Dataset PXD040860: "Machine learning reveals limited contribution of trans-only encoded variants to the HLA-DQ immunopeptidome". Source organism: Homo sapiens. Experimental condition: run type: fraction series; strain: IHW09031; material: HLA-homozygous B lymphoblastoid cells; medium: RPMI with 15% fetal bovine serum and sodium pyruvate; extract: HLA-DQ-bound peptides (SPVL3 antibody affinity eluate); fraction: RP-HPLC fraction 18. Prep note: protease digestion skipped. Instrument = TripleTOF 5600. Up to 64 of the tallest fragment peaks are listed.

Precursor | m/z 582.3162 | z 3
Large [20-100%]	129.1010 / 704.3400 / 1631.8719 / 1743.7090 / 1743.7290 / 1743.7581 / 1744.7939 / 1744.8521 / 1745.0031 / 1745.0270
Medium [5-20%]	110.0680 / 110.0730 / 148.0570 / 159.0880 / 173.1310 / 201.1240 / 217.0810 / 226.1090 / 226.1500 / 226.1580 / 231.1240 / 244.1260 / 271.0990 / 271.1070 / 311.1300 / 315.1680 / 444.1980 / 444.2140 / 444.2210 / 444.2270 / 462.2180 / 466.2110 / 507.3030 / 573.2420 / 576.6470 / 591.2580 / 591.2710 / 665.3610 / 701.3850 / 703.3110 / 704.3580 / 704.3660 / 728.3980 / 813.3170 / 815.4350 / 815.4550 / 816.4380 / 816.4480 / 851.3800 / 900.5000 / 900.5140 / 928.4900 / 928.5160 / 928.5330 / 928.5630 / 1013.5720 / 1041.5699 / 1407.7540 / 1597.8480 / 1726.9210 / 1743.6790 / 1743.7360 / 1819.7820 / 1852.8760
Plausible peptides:
1. LSEDKKNIILEEGKE (99%)
Modifications: none; Molecular formula: C75H129N19O28; Precursor mass error: +0.8 ppm; Intensity explained: 22%; Backbone bonds with an ion: 9 of 14; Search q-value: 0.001; Protein match: Cofilin-1 (CFL1, P23528); Protein positions: 40-54; Observed mass: 1743.927 Da; Residues the ladder does not order: E3-K6, E12-K14
Peak labels: 148.0570 = y(1); 173.1310 = a(2); 201.1240 = b(2); 315.1680 = y(3)-H2O; 444.2140 = y(4)-H2O; 462.2180 = y(4); 573.2420 = y(5)-H2O; 576.6470 = prec-NH3^3; 591.2580 = y(5); 701.3850 = b(6); 704.3400 = y(6); 815.4350 = b(7); 816.4380 = y(14)^2; 900.5140 = a(8); 928.5160 = b(8); 1041.5699 = b(9); 1597.8480 = b(14); 1631.8719 = y(14)